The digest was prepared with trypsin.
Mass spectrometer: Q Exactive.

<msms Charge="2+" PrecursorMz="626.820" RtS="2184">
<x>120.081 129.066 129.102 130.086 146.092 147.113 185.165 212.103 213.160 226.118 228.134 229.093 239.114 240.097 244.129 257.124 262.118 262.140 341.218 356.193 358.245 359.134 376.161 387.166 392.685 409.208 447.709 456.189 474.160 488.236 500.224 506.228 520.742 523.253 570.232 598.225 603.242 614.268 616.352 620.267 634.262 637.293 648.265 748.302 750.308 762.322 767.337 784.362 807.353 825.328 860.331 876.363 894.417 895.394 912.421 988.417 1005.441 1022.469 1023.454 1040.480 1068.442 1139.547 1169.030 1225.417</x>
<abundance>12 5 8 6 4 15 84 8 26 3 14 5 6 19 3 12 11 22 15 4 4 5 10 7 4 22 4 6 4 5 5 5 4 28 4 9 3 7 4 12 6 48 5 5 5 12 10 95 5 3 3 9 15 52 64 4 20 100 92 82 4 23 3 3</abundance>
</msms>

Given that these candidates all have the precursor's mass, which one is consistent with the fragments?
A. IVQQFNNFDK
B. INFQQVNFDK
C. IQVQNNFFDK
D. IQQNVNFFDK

It's A: IVQQFNNFDK. Matched b and y ions by option: 13 for A, 6 for B, 8 for C and 4 for D.

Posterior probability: 99%
Fragment assignments:
mz,ion
120.081,F immonium
129.102,y_1-H2O
130.086,y_1-NH3
147.113,y_1
185.165,a_2
213.160,b_2
228.134,internal VQ
229.093,internal NN
244.129,y_2-H2O
257.124,internal QQ
262.118,internal FN
262.140,y_2
341.218,b_3
356.193,internal VQQ
376.161,internal FNN
392.685,y_6^2
409.208,y_3
447.709,y_7-H2O^2
506.228,y_4-NH3
520.742,y_8^2
523.253,y_4
620.267,y_5-NH3
637.293,y_5
767.337,y_6-NH3
784.362,y_6
894.417,y_7-H2O
895.394,y_7-NH3
912.421,y_7
1022.469,y_8-H2O
1023.454,y_8-NH3
1040.480,y_8
1139.547,y_9